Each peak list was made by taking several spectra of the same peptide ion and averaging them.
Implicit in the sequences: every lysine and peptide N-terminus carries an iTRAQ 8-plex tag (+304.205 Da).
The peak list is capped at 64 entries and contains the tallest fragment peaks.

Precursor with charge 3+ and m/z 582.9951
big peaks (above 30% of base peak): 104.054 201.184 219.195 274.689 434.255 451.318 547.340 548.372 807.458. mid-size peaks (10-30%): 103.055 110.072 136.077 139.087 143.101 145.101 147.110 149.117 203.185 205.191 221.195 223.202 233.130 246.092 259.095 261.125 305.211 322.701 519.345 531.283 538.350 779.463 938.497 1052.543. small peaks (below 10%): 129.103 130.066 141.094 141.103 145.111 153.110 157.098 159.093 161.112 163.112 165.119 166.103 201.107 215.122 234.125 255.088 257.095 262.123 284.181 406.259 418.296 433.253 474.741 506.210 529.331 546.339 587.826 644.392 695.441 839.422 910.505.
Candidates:
* ELPYMNFPK [secure, 99%]
Modified residues: only the fixed ones
Calculated mass: 1745.9636 Da
Matched intensity: 62%
Bond coverage: 8 of 8
Protein: Phosphoenolpyruvate-protein phosphotransferase (ptsI, P08839)
Location: 341-349
Fragment ions: y1 451.318; y2 548.372; y2^2 274.689; y3 695.441; b1 434.255; b2 547.340; b3 644.392; b4 807.458; b5 938.497; b6 1052.543; b2-H2O 529.331; a1 406.259; a2 519.345; a4 779.463; a5 910.505; int PY-CO 233.130; int NF-CO 234.125; int MN 246.092; int PY 261.125; int NF 262.123; int PYMN 506.210; immonium M 104.054; immonium Y 136.077; whole tag 305.211

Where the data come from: The sample derives from Escherichia coli. Note that fragmentation was by HCD.